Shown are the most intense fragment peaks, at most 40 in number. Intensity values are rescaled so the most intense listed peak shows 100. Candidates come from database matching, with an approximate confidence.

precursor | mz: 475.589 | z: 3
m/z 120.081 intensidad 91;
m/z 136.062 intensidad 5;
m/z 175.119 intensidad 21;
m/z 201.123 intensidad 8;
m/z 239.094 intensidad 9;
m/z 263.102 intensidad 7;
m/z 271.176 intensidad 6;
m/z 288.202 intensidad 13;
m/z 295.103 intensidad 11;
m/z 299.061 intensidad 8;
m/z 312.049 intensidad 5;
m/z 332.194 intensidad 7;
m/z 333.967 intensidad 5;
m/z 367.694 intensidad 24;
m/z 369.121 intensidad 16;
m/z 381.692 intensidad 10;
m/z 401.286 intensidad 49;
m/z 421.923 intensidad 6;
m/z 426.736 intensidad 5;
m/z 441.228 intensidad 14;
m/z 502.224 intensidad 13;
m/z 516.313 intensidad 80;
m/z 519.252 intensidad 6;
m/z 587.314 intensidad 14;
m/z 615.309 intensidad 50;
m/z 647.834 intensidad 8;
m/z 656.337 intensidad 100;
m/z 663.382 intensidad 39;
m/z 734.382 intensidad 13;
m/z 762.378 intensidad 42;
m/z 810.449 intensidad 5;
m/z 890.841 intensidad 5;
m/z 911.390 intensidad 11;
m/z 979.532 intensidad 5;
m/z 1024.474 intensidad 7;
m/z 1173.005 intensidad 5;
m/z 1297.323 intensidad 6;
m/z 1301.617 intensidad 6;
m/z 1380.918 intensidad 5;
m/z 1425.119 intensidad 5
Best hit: ISREEFFDLLR
Posterior probability: 0.99
PTMs: none
Elemental formula: C65H101N17O19
Theoretical neutral mass: 1423.7460 Da
Share of listed intensity explained: 77%
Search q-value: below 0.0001
Protein match: Uncharacterized protein (CHLRE_08g382800v5, A0A2K3DI58)
Organism: Chlamydomonas reinhardtii
Neutral mass: 1423.745 Da
Fragment ions:
y1: 175.119
y2: 288.202
y3: 401.286
y4: 516.313
y5: 663.382
y5^2: 332.194
y6: 810.449
y10^2: 656.337
b2: 201.123
b5: 615.309
b6: 762.378
b6^2: 381.692
b8: 1024.474
y2-NH3: 271.176
a5: 587.314
a6: 734.382
internal-FD: 263.102
internal-SREE: 502.224
F immonium: 120.081

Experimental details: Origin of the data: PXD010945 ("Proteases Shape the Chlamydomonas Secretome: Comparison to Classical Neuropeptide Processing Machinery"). Biological source: Chlamydomonas reinhardtii. Sample conditions: material: soluble secretome of mating gametes; extract: SDS-PAGE gel slice, tryptic digest. Digested with trypsin. Mass spectrometer: Orbitrap Fusion.